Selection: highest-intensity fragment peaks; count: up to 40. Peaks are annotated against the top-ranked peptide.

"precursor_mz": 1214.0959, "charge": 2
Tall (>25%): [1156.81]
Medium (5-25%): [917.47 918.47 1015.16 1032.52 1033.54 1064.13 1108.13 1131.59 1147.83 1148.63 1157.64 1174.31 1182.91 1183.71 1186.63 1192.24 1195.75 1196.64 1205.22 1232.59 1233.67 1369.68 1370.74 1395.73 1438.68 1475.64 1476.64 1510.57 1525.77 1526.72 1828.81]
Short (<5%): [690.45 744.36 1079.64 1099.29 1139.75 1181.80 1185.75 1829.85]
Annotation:
ion	m/z
y6	690.45
y8	917.47
y8 M+1	918.47
y19^2	1015.16
y9	1032.52
y9 M+1	1033.54
y20^2	1108.13
y10	1131.59
y21-H2O^2	1147.83
y21^2	1156.81
parent-H2O^2	1205.22
y11	1232.59
y11 M+1	1233.67
y12	1369.68
y12 M+1	1370.74
b13	1395.73
b14	1510.57
y14	1525.77
y14 M+1	1526.72
y17	1828.81
y17 M+1	1829.85
Likeliest peptide: DPWTVSSEGVHTVDQVLSEVSR [firm]
PTMs: none | Molecular formula: C104H163N29O38 | Theoretical neutral mass: 2426.1714 Da | Mass error: +2.4 ppm | Matched intensity: 65% | Bond coverage: 11 of 21 | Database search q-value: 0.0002 | Precursor neutral mass: 2426.177 Da

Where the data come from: Sample details: run type: standard; material: synthetic tryptic peptide pool. How were the spectra acquired? On Orbitrap Fusion ETD, using CID. Low-resolution MS/MS; allow 0.5 m/z on fragment masses. These are synthetic peptides, not a digest.